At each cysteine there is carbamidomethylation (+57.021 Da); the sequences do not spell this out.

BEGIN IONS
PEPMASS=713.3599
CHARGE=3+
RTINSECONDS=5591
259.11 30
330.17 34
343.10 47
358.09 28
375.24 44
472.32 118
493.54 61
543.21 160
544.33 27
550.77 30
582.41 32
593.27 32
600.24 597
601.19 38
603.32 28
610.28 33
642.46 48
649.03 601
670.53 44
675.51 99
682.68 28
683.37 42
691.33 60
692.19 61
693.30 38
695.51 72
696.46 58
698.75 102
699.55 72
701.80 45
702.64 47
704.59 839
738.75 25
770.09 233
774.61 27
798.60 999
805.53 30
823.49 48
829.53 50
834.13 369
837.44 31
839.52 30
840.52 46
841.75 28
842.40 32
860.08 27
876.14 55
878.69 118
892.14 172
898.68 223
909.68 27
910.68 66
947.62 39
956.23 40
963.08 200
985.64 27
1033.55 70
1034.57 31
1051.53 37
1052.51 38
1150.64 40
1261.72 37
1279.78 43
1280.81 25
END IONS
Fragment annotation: 798.60 -> y(14) 2+; 649.03 -> y(11) 2+; 600.24 -> b(6) or y(10) 2+; 834.13 -> y(15) 2+; 770.09 -> y(13) 2+; 898.68 -> y(16) 2+; 963.08 -> y(17) 2+; 543.21 -> b(5); 472.32 -> b(4); 675.51 -> y(18) 3+; 829.53 -> y(7); 343.10 -> b(3); 375.24 -> y(3); 842.40 -> b(8); 259.11 -> y(2)-NH3; 603.32 -> y(5); 544.33 -> b(5) iso1; 985.64 -> y(8)
Interpretation: (+43.01)-AVEEAGIEPVDRPEIDVEK, fairly high, 90%
Modifications: carbamylation on the N-terminus | Chemical formula: C91H148N24O35 | Intensity explained: 57% | Bonds covered: 11 of 18 | Source protein: Trigger factor (tig, P80698) | Observed mass: 2137.058 Da | Residues the ladder does not order: I7-E8, P9-D11, P13-E14, I15-D16, V17-K19

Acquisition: The analysed material came from Bacillus subtilis subsp. subtilis str. 168. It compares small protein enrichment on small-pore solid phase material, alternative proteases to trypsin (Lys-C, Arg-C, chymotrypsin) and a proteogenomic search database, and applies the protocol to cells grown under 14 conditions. Proteins were subjected to digestion with trypsin. These are CID spectra. Fragment masses are of low resolution, good to about 0.5 m/z.